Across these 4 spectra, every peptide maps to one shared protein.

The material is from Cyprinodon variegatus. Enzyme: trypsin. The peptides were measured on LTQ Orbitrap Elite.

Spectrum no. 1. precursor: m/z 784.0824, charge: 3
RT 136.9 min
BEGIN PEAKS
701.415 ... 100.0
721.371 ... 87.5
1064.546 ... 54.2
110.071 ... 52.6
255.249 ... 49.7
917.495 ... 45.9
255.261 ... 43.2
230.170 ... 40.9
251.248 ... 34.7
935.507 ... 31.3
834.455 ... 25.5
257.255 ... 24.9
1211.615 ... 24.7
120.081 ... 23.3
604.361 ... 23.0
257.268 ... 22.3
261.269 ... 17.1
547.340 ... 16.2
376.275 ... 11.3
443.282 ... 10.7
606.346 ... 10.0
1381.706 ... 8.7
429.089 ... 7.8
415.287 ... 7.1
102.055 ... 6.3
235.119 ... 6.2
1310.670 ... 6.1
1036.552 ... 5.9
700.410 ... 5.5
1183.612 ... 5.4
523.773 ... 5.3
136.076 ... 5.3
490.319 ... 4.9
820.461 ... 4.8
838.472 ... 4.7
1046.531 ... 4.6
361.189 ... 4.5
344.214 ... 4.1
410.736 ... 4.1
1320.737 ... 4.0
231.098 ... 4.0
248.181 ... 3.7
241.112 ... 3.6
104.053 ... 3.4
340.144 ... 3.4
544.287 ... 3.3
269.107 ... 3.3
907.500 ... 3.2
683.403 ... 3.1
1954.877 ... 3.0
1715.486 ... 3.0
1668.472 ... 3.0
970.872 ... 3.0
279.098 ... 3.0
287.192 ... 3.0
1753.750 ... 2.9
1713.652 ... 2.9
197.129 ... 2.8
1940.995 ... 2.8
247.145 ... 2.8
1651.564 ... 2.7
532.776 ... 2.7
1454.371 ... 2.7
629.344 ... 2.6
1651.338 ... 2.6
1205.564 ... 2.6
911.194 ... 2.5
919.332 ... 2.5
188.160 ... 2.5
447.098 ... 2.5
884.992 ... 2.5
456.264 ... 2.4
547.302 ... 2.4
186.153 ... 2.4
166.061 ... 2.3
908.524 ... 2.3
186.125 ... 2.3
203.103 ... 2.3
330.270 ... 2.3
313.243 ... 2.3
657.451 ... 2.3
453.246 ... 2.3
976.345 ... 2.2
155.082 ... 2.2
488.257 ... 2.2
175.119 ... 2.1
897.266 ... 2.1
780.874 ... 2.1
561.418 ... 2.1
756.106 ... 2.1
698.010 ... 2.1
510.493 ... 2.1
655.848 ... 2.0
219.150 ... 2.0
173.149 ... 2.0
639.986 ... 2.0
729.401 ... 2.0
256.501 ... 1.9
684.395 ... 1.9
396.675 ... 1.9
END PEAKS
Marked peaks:
376.275  y1 +K[TMT6plex]
490.319  y2 +N
547.340  y3 +G
604.361  y4 +G
701.415  y5 +P
838.472  y6 +H
287.192  b1 +[TMT6plex]-G
344.214  b2 +G
443.282  b3 +V
606.346  b4 +Y
721.371  b5 +D
834.455  b6 +I
935.507  b7 +T
1064.546  b8 +E
1211.615  b9 +F
684.395  y5-17
917.495  b7-18
1046.531  b8-18
415.287  a3
1036.552  a8
1183.612  a9
155.082  internal-PG
203.103  internal-TE-28
219.150  internal-FV-28
231.098  internal-TE
235.119  internal-HP
241.112  internal-MH-28
247.145  internal-FV
269.107  internal-MH
279.098  internal-YD
340.144  internal-AMH
102.055  imm. E
104.053  imm. M
110.071  imm. H
120.081  imm. F
136.076  imm. Y
230.170  intact tag
Interpretation: [TMT6plex]-GGVYDITEFVAMHPGGNK[TMT6plex]
Certainty: confident, 99%

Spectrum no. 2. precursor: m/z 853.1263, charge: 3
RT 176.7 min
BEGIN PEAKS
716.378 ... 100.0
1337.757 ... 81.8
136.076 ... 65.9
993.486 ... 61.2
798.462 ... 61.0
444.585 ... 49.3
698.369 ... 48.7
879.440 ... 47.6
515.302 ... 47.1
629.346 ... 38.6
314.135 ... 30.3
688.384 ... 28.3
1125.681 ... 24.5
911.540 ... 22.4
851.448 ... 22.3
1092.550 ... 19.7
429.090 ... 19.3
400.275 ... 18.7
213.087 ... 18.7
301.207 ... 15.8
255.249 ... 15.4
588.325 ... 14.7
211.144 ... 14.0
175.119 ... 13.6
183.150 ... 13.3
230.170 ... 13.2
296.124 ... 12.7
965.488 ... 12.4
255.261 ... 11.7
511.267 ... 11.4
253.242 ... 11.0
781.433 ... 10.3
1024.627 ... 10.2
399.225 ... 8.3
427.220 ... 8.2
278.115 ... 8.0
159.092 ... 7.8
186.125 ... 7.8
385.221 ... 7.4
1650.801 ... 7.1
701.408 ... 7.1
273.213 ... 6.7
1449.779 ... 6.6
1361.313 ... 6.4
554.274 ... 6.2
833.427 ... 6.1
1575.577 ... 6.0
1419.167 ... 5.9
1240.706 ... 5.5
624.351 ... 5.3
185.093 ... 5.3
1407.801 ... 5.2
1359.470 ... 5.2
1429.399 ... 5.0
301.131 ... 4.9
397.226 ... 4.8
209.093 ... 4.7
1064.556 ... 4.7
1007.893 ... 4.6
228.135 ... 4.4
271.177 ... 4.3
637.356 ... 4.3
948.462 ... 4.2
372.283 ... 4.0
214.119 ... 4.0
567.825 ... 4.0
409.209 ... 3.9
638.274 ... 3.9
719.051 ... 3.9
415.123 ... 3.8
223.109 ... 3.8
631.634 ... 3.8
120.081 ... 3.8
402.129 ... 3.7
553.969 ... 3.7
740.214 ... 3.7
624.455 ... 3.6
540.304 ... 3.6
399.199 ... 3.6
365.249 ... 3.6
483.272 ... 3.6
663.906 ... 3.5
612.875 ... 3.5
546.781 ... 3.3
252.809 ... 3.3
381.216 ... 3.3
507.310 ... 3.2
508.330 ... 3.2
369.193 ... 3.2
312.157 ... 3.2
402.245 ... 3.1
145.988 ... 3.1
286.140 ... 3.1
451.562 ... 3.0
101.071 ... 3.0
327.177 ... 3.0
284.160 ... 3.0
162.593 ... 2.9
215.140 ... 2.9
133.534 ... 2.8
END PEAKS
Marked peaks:
175.119  y1 +R
402.245  y3 +NL
588.325  y4 +W
701.408  y5 +I
798.462  y6 +P
911.540  y7 +L
1024.627  y8 +I
1125.681  y9 +T
1240.706  y10 +D
1337.757  y11 +P
301.207  b1 +[TMT6plex]-A
400.275  b2 +V
515.302  b3 +D
629.346  b4 +N
716.378  b5 +S
879.440  b6 +Y
993.486  b7 +N
1092.550  b8 +V
271.177  y2-17
385.221  y3-17
781.433  y6-17
698.369  b5-18
273.213  a1
372.283  a2
688.384  a5
851.448  a6
965.488  a7
1064.556  a8
183.150  internal-LP-28
185.093  internal-PD-28
186.125  internal-NV-28
211.144  internal-LP
213.087  internal-PD
214.119  internal-NV
215.140  internal-TI
228.135  internal-VQ
278.115  internal-YN
296.124  internal-PDT-18
301.131  internal-WN
314.135  internal-PDT
397.226  internal-PIW
427.220  internal-PDTI
511.267  internal-PIWN
540.304  internal-PDTIL
624.351  internal-PIWNL
637.356  internal-PDTILP
101.071  imm. Q
136.076  imm. Y
159.092  imm. W
230.170  intact tag
Interpretation: [TMT6plex]-AVDNSYNVQPDTILPIWNLR
Certainty: confident, 99%

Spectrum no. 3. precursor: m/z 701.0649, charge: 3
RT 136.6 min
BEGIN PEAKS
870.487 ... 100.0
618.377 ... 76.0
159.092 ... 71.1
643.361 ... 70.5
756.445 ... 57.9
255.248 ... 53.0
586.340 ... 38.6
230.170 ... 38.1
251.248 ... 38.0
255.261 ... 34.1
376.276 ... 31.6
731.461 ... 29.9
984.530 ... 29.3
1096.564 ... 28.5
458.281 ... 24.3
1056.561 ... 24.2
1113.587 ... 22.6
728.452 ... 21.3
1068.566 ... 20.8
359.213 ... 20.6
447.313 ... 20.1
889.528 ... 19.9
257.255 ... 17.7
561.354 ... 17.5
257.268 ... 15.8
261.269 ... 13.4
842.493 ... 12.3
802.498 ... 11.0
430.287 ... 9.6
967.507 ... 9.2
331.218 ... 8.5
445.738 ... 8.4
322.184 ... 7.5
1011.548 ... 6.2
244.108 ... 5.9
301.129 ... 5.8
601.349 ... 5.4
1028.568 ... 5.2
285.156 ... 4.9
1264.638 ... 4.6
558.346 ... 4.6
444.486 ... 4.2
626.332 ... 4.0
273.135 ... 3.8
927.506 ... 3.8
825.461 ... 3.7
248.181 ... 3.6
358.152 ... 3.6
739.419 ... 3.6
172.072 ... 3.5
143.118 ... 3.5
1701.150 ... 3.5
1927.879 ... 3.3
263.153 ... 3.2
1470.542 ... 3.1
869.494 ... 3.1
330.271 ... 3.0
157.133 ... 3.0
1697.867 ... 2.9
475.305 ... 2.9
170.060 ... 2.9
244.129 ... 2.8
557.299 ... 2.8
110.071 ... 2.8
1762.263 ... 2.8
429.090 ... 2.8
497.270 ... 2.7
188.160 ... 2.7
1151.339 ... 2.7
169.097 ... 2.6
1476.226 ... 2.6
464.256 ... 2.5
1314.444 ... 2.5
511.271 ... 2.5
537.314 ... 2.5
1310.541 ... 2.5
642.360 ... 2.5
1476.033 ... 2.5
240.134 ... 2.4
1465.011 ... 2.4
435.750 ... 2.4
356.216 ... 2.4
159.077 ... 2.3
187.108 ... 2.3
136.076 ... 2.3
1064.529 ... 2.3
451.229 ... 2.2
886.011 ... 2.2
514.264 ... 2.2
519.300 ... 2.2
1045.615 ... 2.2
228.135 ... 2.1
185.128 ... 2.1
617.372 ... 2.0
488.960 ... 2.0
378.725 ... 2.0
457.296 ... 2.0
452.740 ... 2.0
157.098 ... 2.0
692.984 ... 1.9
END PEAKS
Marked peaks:
376.276  y1 +K[TMT6plex]
447.313  y2 +A
561.354  y3 +N
618.377  y4 +G
731.461  y5 +I
802.498  y6 +A
889.528  y7 +S
1045.615  y9 +GV
359.213  b1 +[TMT6plex]-E
458.281  b2 +V
586.340  b3 +Q
643.361  b4 +G
756.445  b5 +L
870.487  b6 +N
1056.561  b7 +W
1113.587  b8 +G
601.349  y4-17
626.332  b4-17
739.419  b5-17
1096.564  b8-17
331.218  a1
430.287  a2
558.346  a3
728.452  a5
842.493  a6
1028.568  a7
157.098  internal-GV
157.133  internal-AI-28
159.077  internal-SA
169.097  internal-VS-18
172.072  internal-GN
185.128  internal-AI
187.108  internal-VS
228.135  internal-VQ
244.108  internal-WG
244.129  internal-GVS
273.135  internal-NW-28
285.156  internal-VQG
301.129  internal-NW
358.152  internal-NWG
159.092  imm. W
230.170  intact tag
Interpretation: [TMT6plex]-EVQGLNWGVSAIGNAK[TMT6plex]
Certainty: confident, 99%

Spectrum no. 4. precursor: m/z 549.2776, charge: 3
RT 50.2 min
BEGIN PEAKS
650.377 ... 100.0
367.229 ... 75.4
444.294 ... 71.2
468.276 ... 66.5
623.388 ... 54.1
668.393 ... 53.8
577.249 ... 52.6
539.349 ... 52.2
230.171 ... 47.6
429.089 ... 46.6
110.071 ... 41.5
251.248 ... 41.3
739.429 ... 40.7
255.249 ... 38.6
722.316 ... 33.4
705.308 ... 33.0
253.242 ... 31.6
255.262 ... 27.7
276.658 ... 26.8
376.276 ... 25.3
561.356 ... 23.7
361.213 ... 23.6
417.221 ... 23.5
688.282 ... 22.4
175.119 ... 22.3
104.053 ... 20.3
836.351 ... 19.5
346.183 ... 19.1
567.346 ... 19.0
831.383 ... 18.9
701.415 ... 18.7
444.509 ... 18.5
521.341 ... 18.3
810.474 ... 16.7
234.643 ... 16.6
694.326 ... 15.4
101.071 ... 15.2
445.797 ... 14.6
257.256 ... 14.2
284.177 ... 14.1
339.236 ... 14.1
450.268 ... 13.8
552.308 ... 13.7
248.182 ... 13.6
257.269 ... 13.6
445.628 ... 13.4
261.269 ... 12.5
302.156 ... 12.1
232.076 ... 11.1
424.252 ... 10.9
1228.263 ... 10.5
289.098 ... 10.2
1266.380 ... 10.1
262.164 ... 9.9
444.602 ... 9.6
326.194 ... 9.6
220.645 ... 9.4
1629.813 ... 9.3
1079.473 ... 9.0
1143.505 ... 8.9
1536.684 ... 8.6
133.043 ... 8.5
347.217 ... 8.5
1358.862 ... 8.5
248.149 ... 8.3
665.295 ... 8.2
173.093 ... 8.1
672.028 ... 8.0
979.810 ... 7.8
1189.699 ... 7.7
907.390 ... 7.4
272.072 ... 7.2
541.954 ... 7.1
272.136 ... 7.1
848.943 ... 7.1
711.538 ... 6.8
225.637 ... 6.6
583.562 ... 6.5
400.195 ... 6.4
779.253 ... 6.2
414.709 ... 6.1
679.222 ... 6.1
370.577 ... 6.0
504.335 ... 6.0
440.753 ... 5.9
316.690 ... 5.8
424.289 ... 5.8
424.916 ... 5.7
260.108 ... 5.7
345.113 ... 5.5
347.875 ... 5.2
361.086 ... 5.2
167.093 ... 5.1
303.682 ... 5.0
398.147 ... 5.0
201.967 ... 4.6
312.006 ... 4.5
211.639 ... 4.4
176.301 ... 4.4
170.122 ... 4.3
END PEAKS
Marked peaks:
175.119  y1 +R
346.183  y3 +GN
417.221  y4 +A
577.249  y5 +C[Carbamidomethyl]
705.308  y6 +Q
836.351  y7 +M
907.390  y8 +A
1079.473  y10 +TA
367.229  b1 +[TMT6plex]-H
468.276  b2 +T
234.643  b2^2+
567.346  b3 +V
284.177  b3^2+
668.393  b4 +T
739.429  b5 +A
810.474  b6 +A
272.136  y2-17
400.195  y4-17
688.282  y6-17
450.268  b2-18
225.637  b2-18^2+
650.377  b4-18
361.213  b5-18^2+
339.236  a1
539.349  a3
173.093  internal-TA
232.076  internal-C[Carbamidomethyl]A
260.108  internal-MQ
289.098  internal-QC[Carbamidomethyl]
101.071  imm. Q
104.053  imm. M
110.071  imm. H
133.043  imm. C(cam)
230.171  intact tag
Interpretation: [TMT6plex]-HTVTAAMQC[Carbamidomethyl]AGNR
Certainty: confident, 99%

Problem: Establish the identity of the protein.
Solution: Sulfite oxidase (A0A3Q2DM92).

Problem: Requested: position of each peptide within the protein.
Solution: GGVYDITEFVAMHPGGNK (65-82), HTVTAAMQCAGNR (215-227), EVQGLNWGVSAIGNAK (236-251), AVDNSYNVQPDTILPIWNLR (481-500).

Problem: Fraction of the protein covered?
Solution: Coverage by residue: 67 of 517 (13%).